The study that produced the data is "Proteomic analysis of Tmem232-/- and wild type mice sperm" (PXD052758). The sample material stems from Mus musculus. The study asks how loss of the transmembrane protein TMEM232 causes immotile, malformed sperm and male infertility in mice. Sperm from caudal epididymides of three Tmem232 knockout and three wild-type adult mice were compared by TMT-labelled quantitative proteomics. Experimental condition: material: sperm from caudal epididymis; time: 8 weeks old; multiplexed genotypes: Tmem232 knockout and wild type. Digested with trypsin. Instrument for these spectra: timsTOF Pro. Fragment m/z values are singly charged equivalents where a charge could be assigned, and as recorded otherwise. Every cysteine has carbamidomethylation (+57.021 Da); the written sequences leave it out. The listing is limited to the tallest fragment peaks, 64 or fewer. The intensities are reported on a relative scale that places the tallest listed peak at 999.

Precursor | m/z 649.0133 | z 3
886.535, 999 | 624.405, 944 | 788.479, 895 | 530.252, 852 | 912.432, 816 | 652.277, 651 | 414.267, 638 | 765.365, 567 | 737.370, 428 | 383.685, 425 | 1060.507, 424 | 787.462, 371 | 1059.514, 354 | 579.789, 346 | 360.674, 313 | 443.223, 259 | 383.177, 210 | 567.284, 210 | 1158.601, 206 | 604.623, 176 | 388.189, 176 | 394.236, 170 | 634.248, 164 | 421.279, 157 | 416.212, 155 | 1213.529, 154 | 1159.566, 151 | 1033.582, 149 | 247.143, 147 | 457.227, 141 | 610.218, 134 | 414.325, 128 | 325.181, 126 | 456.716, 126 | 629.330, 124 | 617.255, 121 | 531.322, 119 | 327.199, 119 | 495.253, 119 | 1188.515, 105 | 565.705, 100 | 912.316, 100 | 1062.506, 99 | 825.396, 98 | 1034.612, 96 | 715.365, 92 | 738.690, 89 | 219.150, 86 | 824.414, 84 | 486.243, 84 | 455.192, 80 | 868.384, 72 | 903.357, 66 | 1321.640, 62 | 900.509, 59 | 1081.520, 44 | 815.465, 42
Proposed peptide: REHDNLFFVYPIPLGK
Match probability: 0.90
Modifications: none
Formula: C93H137N23O23
Calculated monoisotopic mass: 1944.0258 Da
Explained intensity: 54%
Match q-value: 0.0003
Protein: DnaJ homolog subfamily B member 13 (Dnajb13, Q80Y75)
Order not shown by the fragments: R1-N5, P11-I12, P13-K16
Annotation:
886.535, 999 "y8" | 624.405, 944 "y6" | 788.479, 895 "unassigned" | 530.252, 852 "b8++" | 912.432, 816 "b7" | 652.277, 651 "b5" | 414.267, 638 "y4" | 765.365, 567 "b6" | 737.370, 428 "a6" | 383.685, 425 "unassigned" | 1060.507, 424 "unassigned" | 787.462, 371 "y7" | 1059.514, 354 "b8" | 579.789, 346 "b9++" | 360.674, 313 "unassigned" | 443.223, 259 "unassigned" | 383.177, 210 "unassigned" | 567.284, 210 "unassigned" | 1158.601, 206 "unassigned" | 604.623, 176 "unassigned" | 388.189, 176 "unassigned" | 394.236, 170 "y7++" | 634.248, 164 "unassigned" | 421.279, 157 "PIPL internal" | 416.212, 155 "unassigned" | 1213.529, 154 "unassigned" | 1159.566, 151 "unassigned" | 1033.582, 149 "unassigned" | 247.143, 147 "FV internal" | 457.227, 141 "unassigned" | 610.218, 134 "unassigned" | 414.325, 128 "unassigned" | 325.181, 126 "unassigned" | 456.716, 126 "b7++" | 629.330, 124 "unassigned" | 617.255, 121 "unassigned" | 531.322, 119 "unassigned" | 327.199, 119 "unassigned" | 495.253, 119 "unassigned" | 1188.515, 105 "unassigned" | 565.705, 100 "unassigned" | 912.316, 100 "unassigned" | 1062.506, 99 "unassigned" | 825.396, 98 "unassigned" | 1034.612, 96 "unassigned" | 715.365, 92 "unassigned" | 738.690, 89 "unassigned" | 219.150, 86 "FV-CO internal" | 824.414, 84 "unassigned" | 486.243, 84 "unassigned" | 455.192, 80 "unassigned" | 868.384, 72 "unassigned" | 903.357, 66 "unassigned" | 1321.640, 62 "b10" | 900.509, 59 "unassigned" | 1081.520, 44 "unassigned" | 815.465, 42 "unassigned"